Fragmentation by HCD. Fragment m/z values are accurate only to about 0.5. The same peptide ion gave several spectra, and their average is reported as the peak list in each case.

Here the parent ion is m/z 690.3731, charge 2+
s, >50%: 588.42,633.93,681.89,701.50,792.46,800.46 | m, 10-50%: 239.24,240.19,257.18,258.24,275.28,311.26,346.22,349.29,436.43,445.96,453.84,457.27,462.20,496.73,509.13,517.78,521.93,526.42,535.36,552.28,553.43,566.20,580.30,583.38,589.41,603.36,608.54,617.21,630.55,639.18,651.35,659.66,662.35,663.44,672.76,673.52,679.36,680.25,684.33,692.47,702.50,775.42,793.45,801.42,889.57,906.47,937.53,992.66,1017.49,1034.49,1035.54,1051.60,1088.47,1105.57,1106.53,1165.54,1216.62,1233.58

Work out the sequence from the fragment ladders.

Since the precursor at m/z 690.3731 has charge 2+, its neutral mass is 1378.732 Da.

y series, read from the C-terminus, beginning at water plus a proton (19.018):
y2 275.28: +256.26 = possibly K/Q + K/Q
y3 346.22: +70.94 = A
y5 588.42: +242.20 = a gap, perhaps E + L/I, or K/Q + N
y6 701.50: +113.08 = L/I
y7 800.46: +98.96 = V
y8 937.53: +137.07 = H
y9 1051.60: +114.07 = N
y10 1165.54: +113.94 = N
From the final y ion to the full peptide (MH+): 214.20 = a gap, perhaps D + V, or L/I + T

b fragments, read from the N-terminus, starting with one proton (1.007):
b? 580.30: +579.29 = residues left unassigned
b? 679.36: +99.06 = V
b? 792.46: +113.10 = L/I
b? 906.47: +114.01 = N
b? 1034.49: +128.02 = K/Q
b? 1105.57: +71.08 = A
b? 1233.58: +128.01 = K/Q
MH+ minus water minus the last b ion: 128.15 = K/Q

Result: <gap 214.20>NNHVLN(K/Q)A(K/Q)(K/Q), incomplete where a mass is shown. L = Leu or Ile.

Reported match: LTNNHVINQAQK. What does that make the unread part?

LT accounts for the 214.20 gap (calc. 214.132).
Peptide mass: 1378.732 Da (calculated).

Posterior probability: 0.99
Explained peaks:
| m/z | ion |
|---|---|
| 701.50 | y6 |
| 633.93 | y11++ |
| 800.46 | y7 |
| 792.46 | b7 |
| 588.42 | y5 |
| 580.30 | b5 |
| 517.78 | b9++ |
| 679.36 | b6 |
| 553.43 | b10++ |
| 1105.57 | b10 |
| 346.22 | y3 |
| 552.28 | a5 |
| 1034.49 | b9 |
| 937.53 | y8 |
| 906.47 | b8 |
| 702.50 | y6 isotope |
| 793.45 | b7 isotope |
| 662.35 | b6-NH3 |
| 583.38 | y10++ |
| 651.35 | a6 |
| 1165.54 | y10 |
| 680.25 | b6 isotope |
| 589.41 | y5 isotope |
| 526.42 | y9++ |
| 1088.47 | b10-NH3 |
| 257.18 | y2-H2O |
| 1035.54 | b9 isotope |
| 1017.49 | b9-NH3 |
| 1216.62 | b11-NH3 |
| 1051.60 | y9 |
| 275.28 | y2 |
| 311.26 | b3-H2O |
| 801.42 | y7 isotope |
| 1233.58 | b11 |
| 457.27 | y4-NH3 |
| 684.33 | y6-NH3 |
| 1106.53 | b10 isotope |
| 775.42 | b7-NH3 |